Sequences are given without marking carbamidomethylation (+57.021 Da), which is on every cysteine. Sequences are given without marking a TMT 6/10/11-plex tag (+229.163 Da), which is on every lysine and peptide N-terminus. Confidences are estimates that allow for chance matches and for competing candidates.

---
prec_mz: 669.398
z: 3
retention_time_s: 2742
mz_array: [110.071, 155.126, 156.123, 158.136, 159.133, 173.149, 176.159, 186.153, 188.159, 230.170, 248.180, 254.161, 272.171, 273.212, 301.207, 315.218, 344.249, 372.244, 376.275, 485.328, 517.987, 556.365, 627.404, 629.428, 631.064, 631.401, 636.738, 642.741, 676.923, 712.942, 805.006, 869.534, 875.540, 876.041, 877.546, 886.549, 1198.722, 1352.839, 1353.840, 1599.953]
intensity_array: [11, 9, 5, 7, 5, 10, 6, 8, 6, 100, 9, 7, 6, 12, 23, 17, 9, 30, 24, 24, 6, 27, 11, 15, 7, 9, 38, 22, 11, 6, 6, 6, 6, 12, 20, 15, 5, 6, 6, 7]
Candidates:
1. AALAPAKES[+79.9663]PRK, probability 99%
Modifications: phosphorylation on S9
Monoisotopic mass: 2005.1694 Da
Explained intensity: 61%
Organism: Homo sapiens
Observed mass: 2005.172 Da
Stretches of unproven order: P5-S9, P10-R11
Marked peaks: {"whole tag": 230.170, "int(PR)": 254.161, "a1": 273.212, "b1": 301.207, "y3^2": 315.218, "a2": 344.249, "b2": 372.244, "y1": 376.275, "b3": 485.328, "b4": 556.365, "y3": 629.428, "p-H3PO4^3": 636.738, "y8-H3PO4^2": 676.923, "y8-H3PO4": 1352.839, "y8-H3PO4+i": 1353.840}

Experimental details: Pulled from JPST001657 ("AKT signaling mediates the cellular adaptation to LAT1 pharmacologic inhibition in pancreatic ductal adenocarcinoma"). The sample was obtained from Homo sapiens. Digestion protease: trypsin. Data acquired on Q Exactive.